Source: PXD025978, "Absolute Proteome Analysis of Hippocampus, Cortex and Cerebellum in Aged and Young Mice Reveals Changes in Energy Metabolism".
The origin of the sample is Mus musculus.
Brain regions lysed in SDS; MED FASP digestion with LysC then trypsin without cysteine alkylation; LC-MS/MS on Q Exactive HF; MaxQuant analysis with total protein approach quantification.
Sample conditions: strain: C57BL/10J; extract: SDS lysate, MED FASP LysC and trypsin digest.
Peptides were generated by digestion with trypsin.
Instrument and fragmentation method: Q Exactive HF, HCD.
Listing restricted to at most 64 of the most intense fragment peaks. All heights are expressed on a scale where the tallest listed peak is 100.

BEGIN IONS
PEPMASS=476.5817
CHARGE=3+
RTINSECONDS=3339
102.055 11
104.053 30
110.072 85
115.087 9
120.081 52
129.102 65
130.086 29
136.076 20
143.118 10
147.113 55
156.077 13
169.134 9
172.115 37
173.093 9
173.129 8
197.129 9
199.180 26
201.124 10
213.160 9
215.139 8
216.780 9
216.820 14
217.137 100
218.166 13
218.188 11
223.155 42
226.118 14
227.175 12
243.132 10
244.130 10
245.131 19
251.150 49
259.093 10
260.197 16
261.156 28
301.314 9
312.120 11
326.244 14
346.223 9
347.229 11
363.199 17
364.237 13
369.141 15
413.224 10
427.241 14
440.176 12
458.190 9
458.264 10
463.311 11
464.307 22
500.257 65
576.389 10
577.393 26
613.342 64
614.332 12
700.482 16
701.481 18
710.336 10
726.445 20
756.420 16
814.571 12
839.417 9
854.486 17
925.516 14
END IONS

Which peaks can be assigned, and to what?
y1 = 156.077; y3 = 413.224; y4 = 500.257; y5 = 613.342; y8 = 854.486; y9 = 925.516; b2 = 245.131; a2 = 217.137; Imm-E = 102.055; Imm-M = 104.053; Imm-H = 110.072

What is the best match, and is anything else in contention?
{"MIEEAGAIISTRH": "secure"}

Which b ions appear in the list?
b2.

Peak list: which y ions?
y1, y3, y4, y5, y8 and y9.

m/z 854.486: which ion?
The peak at m/z 854.486 is y8: the last 8 residues (GAIISTRH), charge 1+.

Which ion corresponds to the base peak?
It is a2 at m/z 217.137: the first 2 residues (MI), charge 1+, minus CO.